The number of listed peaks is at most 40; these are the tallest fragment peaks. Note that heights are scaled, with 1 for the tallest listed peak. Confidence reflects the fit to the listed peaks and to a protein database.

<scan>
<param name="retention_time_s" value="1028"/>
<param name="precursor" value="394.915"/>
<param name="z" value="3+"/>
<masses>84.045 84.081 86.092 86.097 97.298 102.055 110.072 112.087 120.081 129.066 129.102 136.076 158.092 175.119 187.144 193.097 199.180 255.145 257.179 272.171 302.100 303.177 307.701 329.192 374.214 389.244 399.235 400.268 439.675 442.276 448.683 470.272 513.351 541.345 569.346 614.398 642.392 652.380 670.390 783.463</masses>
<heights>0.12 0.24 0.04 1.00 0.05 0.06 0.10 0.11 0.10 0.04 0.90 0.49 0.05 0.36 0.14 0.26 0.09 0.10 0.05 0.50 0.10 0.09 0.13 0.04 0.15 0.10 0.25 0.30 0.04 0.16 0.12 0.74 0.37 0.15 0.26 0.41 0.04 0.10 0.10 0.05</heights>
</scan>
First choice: RLEAVTLKPR (99%)
Chemical formula: C52H95N17O14; Explained intensity: 67%; Cleavages seen: 7 of 9; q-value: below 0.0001; Protein: Two-component receiver protein CleD (cleD, A0A0H3CCM2); Residues: 133-142; Taxon: Caulobacter vibrioides; Order taken from the database: R1-E3
Fragment annotation: immonium E-H2O (84.05), immonium K-NH3 (84.08), immonium L/I (86.10), immonium E (102.06), immonium R-NH3 (112.09), y(1)-NH3 (158.09), y(1) (175.12), y(2)-NH3 (255.15), y(4)(2+) (257.18), y(2) (272.17), y(5)(2+) (307.70), p-NH3(3+) (389.24), b(3) (399.24), y(3) (400.27), a(4) (442.28), b(4) (470.27), y(4) (513.35), a(5) (541.35), b(5) (569.35), y(5) (614.40), a(6) (642.39), b(6)-H2O (652.38), b(6) (670.39)

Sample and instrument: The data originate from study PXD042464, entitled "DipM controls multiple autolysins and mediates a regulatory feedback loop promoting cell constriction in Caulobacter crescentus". Biological source: Caulobacter vibrioides. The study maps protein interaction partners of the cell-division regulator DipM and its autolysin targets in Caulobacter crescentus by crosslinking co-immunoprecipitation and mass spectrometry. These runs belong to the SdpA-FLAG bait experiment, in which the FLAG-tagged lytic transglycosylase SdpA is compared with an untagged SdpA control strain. The sample: strain: NA1000 derivative; material: cells; extract: anti-FLAG co-immunoprecipitation after formaldehyde crosslinking. Digestion of the proteins employed trypsin. Run on Q Exactive Plus, fragmented with HCD.